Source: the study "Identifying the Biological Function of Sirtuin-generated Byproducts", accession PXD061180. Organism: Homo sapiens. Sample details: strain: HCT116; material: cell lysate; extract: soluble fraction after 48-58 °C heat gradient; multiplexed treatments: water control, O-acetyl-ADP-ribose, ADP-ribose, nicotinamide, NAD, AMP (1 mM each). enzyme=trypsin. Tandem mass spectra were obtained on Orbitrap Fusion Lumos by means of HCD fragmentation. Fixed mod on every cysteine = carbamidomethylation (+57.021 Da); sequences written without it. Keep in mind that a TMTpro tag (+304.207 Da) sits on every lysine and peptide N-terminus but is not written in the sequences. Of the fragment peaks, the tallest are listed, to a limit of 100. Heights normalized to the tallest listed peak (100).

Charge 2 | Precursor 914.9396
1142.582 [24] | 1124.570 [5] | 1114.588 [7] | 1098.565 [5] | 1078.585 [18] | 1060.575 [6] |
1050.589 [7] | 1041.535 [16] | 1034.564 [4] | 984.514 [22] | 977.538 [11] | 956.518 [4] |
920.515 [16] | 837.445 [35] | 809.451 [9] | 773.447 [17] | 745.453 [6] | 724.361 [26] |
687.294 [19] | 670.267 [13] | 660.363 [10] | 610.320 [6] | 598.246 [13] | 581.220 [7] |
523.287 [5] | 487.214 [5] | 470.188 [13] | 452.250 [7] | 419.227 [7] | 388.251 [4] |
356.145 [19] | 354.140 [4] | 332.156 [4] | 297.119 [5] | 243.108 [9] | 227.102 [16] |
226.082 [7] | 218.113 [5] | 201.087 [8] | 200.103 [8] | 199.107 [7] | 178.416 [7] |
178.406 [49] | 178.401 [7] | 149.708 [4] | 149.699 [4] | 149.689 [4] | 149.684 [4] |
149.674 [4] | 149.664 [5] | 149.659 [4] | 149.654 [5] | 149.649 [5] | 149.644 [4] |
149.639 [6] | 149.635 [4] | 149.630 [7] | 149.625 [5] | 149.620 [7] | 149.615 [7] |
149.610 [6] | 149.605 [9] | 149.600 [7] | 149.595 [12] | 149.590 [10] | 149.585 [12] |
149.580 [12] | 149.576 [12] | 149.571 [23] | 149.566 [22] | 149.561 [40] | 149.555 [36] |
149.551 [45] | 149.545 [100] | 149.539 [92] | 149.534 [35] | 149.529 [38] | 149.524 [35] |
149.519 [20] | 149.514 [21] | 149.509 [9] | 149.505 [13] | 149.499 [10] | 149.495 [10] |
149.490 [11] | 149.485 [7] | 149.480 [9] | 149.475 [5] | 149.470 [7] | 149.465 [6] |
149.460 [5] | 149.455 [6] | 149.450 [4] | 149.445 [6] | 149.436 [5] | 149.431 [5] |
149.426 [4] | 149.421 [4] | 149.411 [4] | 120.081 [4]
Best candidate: M(ox)ASNIFGTPEENQA (prob. 99%)
Mods: oxidation on M1; Monoisotopic mass: 1827.8634 Da; Error: +0.7 ppm; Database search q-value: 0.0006; Source protein: Jupiter microtubule associated homolog 1 (JPT1, Q9UK76); Protein positions: 47-60; Organism: Homo sapiens; Precursor neutral mass: 1827.865 Da; Peptide ends: one end was not made by the enzyme
Ions assigned: Imm-F 120.081 | y2-H2O+ 200.103 | y2-NH3+ 201.087 | y2+ 218.113 | y3+ 332.156 | b1+ 452.250 | b2+ 523.287 | b3+ 610.320 | b4-CH4SO+ 660.363 | y6-NH3+ 670.267 | y6+ 687.294 | b4+ 724.361 | b5-CH4SO+ 773.447 | a5+ 809.451 | b5+ 837.445 | b6-CH4SO+ 920.515 | a6+ 956.518 | b7-CH4SO+ 977.538 | b6+ 984.514 | b7+ 1041.535 | b8-CH4SO+ 1078.585 | a8+ 1114.588 | b8-H2O+ 1124.570 | b8+ 1142.582